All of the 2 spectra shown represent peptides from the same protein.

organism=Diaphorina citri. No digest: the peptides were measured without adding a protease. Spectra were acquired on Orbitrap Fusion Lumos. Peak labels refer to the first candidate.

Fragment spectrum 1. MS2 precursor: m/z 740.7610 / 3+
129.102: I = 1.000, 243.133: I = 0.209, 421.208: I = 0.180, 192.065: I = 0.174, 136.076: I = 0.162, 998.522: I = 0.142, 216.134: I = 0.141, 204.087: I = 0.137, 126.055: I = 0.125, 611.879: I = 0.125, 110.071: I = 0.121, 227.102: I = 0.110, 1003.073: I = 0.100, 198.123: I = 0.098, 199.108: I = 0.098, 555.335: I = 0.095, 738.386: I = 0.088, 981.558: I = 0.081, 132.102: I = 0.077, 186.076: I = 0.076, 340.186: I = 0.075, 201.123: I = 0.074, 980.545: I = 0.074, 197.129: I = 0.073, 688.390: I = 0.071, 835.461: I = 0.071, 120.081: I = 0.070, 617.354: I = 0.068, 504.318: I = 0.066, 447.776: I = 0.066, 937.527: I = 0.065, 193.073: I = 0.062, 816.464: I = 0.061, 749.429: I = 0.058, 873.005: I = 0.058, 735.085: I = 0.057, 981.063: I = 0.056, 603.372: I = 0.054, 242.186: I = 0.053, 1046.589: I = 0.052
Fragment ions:
* 132.102 = y1+ +L
* 617.354 = y5+
* 688.390 = y6+ +A
* 835.461 = y7+ +F
* 998.522 = y8+ +Y
* 1003.073 = y17++
* 1046.589 = y18++ +S
* 216.134 = b2+ +KS
* 555.335 = b10++
* 611.879 = b11++ +I
* 243.133 = y2-H2O+
* 198.123 = b2-H2O+
* 199.108 = b2-NH3+
* 603.372 = b11-NH3++
* 735.085 = precursor-NH3+++
* 340.186 = internal-PEL
* 120.081 = F immonium
* 136.076 = Y immonium
Ranked matches:
- KSPELKIANKIYFAKDIEL (99%)

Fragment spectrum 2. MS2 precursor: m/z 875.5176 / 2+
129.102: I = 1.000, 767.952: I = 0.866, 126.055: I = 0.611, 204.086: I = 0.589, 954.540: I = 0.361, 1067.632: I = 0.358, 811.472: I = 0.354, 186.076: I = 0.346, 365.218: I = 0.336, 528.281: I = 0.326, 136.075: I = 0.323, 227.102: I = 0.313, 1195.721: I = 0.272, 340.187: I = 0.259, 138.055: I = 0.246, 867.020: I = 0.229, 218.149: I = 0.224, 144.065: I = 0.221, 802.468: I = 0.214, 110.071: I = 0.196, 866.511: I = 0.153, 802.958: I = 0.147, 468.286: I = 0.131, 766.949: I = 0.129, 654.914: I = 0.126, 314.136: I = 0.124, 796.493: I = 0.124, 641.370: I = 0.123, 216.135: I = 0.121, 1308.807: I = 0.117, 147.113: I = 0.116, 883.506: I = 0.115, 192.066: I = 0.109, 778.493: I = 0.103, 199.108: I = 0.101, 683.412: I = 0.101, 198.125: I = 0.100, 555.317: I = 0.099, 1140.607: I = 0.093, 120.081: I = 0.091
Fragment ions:
* 147.113 = y1+ +K
* 218.149 = y2+ +A
* 365.218 = y3+ +F
* 528.281 = y4+ +Y
* 641.370 = y5+ +I
* 883.506 = y7+ +NK
* 954.540 = y8+ +A
* 1067.632 = y9+ +I
* 1195.721 = y10+ +K
* 1308.807 = y11+ +L
* 654.914 = y11++
* 767.952 = y13++ +PE
* 811.472 = y14++ +S
* 216.135 = b2+ +KS
* 555.317 = b5+ +PEL
* 683.412 = b6+ +K
* 796.493 = b7+ +I
* 766.949 = b13++
* 802.468 = b14++ +A
* 129.102 = y1-H2O+
* 802.958 = y14-NH3++
* 198.125 = b2-H2O+
* 199.108 = b2-NH3+
* 778.493 = b7-H2O+
* 866.511 = precursor-H2O++
* 867.020 = precursor-NH3++
* 227.102 = internal-PE
* 314.136 = internal-SPE
* 340.187 = internal-PEL
* 468.286 = internal-PELK
* 120.081 = F immonium
* 136.075 = Y immonium
Ranked matches:
- KSPELKIANKIYFAK (99%)

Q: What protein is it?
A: Serine protease inhibitor 3/4 isoform X1 (LOC103518206, A0A3Q0JCE8).

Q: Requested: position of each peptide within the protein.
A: KSPELKIANKIYFAK (64-78), KSPELKIANKIYFAKDIEL (64-82).

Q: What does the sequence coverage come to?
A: In residues: 19 of 390, or 5%.